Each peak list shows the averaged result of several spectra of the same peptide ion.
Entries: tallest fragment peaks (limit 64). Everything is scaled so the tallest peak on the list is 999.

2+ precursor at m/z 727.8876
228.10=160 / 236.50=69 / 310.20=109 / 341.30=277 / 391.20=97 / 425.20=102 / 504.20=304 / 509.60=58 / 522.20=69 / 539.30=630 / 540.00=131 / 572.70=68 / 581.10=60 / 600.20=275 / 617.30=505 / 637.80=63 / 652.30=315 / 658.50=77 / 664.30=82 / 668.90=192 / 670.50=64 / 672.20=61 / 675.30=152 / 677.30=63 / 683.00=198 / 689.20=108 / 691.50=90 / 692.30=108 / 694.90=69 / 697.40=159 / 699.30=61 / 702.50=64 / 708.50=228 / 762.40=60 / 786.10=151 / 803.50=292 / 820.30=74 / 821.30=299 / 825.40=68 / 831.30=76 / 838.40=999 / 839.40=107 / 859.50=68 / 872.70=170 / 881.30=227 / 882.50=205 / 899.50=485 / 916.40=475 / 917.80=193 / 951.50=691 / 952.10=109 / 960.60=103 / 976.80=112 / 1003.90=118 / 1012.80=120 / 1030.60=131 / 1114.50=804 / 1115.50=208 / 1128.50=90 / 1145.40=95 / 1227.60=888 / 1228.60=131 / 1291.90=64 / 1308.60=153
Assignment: NILYIWLNDYK
Estimated probability: 0.99
Modifications: none
Molecular formula: C71H103N15O18
Theoretical neutral mass: 1453.7606 Da
Matched intensity: 65%
Protein: Pof6 interactor protein 1 (sip1, O42998)
Taxon: Schizosaccharomyces pombe
Order not fixed by the main ion series: N1-I2
Fragment annotation:
228.10=160 b(2) / 236.50=69 ? / 310.20=109 y(2) / 341.30=277 b(3) / 391.20=97 ? / 425.20=102 y(3) / 504.20=304 b(4) / 509.60=58 ? / 522.20=69 y(4)-17 / 539.30=630 y(4) / 540.00=131 ? / 572.70=68 ? / 581.10=60 ? / 600.20=275 ? / 617.30=505 b(5) / 637.80=63 ? / 652.30=315 y(5) / 658.50=77 ? / 664.30=82 ? / 668.90=192 ? / 670.50=64 ? / 672.20=61 ? / 675.30=152 ? / 677.30=63 ? / 683.00=198 ? / 689.20=108 ? / 691.50=90 ? / 692.30=108 ? / 694.90=69 ? / 697.40=159 ? / 699.30=61 ? / 702.50=64 ? / 708.50=228 ? / 762.40=60 ? / 786.10=151 ? / 803.50=292 b(6) / 820.30=74 y(6)-18 / 821.30=299 y(6)-17 / 825.40=68 ? / 831.30=76 ? / 838.40=999 y(6) / 839.40=107 y(6) iso1 / 859.50=68 ? / 872.70=170 ? / 881.30=227 ? / 882.50=205 ? / 899.50=485 b(7)-17 / 916.40=475 b(7) / 917.80=193 ? / 951.50=691 y(7) / 952.10=109 ? / 960.60=103 ? / 976.80=112 ? / 1003.90=118 ? / 1012.80=120 ? / 1030.60=131 b(8) / 1114.50=804 y(8) / 1115.50=208 y(8) iso1 / 1128.50=90 b(9)-17 / 1145.40=95 ? / 1227.60=888 y(9) / 1228.60=131 y(9) iso1 / 1291.90=64 ? / 1308.60=153 b(10)

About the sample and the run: Taxonomy: Schizosaccharomyces pombe. Fragmentation method: CID. MS2 resolution: low (0.5 m/z tolerance).